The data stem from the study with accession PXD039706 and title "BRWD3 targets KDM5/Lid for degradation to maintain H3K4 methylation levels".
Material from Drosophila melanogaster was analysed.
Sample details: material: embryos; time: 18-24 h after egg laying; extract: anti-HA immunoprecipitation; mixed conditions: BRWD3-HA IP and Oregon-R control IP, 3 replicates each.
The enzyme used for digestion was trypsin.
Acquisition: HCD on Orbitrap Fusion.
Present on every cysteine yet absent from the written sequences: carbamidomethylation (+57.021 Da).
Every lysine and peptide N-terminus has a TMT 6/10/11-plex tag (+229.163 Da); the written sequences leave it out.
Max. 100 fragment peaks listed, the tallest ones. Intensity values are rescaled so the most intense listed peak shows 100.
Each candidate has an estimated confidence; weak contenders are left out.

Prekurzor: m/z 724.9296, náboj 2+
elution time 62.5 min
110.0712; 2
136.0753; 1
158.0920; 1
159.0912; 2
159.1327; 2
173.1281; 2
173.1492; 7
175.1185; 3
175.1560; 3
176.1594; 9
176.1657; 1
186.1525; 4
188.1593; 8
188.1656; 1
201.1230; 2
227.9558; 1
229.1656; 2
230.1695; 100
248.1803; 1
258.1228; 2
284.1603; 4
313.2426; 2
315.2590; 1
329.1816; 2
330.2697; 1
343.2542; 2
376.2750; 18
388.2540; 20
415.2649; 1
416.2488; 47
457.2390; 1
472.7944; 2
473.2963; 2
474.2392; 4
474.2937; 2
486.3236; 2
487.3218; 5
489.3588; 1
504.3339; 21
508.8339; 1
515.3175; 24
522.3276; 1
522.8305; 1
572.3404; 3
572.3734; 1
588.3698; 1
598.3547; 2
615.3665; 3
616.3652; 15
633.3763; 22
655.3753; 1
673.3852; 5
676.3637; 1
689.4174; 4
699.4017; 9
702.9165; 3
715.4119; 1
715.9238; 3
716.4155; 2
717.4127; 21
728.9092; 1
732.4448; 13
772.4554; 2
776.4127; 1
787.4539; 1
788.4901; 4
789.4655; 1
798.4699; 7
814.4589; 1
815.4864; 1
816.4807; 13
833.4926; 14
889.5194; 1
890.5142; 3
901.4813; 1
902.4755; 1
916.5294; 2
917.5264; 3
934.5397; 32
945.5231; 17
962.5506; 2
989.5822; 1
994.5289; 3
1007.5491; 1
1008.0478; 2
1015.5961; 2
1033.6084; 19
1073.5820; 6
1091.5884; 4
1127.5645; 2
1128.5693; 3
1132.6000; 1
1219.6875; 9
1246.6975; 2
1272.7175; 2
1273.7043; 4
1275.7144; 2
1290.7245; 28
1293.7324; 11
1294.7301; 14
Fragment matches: 376.2750: y1, 504.3339: y2, 633.3763: y3, 732.4448: y4, 833.4926: y5, 934.5397: y6, 1033.6084: y7, 416.2488: b1, 515.3175: b2, 616.3652: b3, 717.4127: b4, 816.4807: b5, 945.5231: b6, 1073.5820: b7, 486.3236: y2-H2O, 615.3665: y3-H2O, 715.4119: y4-NH3, 815.4864: y5-H2O, 916.5294: y6-H2O, 1015.5961: y7-H2O, 598.3547: b3-H2O, 699.4017: b4-H2O, 798.4699: b5-H2O, 388.2540: a1, 487.3218: a2, 588.3698: a3, 689.4174: a4, 788.4901: a5, 917.5264: a6, 715.9238: precursor-H2O++, 716.4155: precursor-NH3++, 173.1281: int(VT-CO), 201.1230: int(VT), 159.0912: imm W, 230.1695: whole tag
Best match: WVTTVEQK
Posterior probability: 99%
Also possible: none in contention
Modified residues: only the fixed ones
Molecular formula: C61[13C]8H111N13[15N]2O18
Monoisotopic mass: 1447.8441 Da
Precursor error: +0.4 ppm
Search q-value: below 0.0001
Protein match: Short stop, isoform H (shot, A1Z9J3)
Position in protein: 4958-4965
Order not fixed by the main ion series: none